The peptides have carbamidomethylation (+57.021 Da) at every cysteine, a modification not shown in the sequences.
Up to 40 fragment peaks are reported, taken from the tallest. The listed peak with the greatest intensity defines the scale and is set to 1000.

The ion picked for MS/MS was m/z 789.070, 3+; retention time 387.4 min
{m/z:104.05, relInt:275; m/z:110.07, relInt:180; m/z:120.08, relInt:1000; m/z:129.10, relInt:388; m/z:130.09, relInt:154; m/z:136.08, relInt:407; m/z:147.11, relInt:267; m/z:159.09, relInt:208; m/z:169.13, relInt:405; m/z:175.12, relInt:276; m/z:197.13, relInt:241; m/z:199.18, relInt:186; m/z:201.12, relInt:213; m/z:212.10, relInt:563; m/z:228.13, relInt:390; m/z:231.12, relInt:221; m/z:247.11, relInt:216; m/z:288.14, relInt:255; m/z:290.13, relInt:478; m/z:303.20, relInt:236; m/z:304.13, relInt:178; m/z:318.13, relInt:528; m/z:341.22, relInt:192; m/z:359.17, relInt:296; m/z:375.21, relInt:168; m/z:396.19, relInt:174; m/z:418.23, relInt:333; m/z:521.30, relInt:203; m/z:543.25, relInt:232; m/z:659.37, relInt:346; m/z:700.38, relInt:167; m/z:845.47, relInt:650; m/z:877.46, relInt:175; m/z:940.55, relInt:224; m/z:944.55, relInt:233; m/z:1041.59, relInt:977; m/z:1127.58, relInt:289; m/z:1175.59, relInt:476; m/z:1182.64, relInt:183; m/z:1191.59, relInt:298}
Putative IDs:
1. MWLTSYPSPNFPVSVLQN(+0.98)GVK, high, 90%
Explained intensity: 68%
Cleavages seen: 8 of 20
Source protein: Dynein axonemal heavy chain 7 (DNAH7, Q8WXX0)
Position in protein: 3518-3538
Measured neutral mass: 2364.188 Da
Assignments: 104.05 imm(M) | 120.08 imm(F) | 129.10 y1-H2O | 130.09 y1-NH3 | 136.08 imm(Y) | 147.11 y1 | 159.09 imm(W) | 169.13 internal PV-CO | 197.13 internal PV | 212.10 internal PN | 290.13 a2 | 303.20 y3 | 318.13 b2 | 341.22 internal VLQ | 359.17 internal PNF | 396.19 internal PSPN | 418.23 y4 | 521.30 y10++ | 543.25 internal PSPNF | 659.37 y6 | 700.38 y13++ | 845.47 y8 | 1041.59 y10

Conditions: The sample is from Homo sapiens. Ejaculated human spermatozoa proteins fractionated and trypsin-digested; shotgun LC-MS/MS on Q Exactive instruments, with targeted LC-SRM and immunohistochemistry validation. Experimental condition: material: ejaculated spermatozoa. Digest: trypsin. The technique used to fragment the peptides was HCD.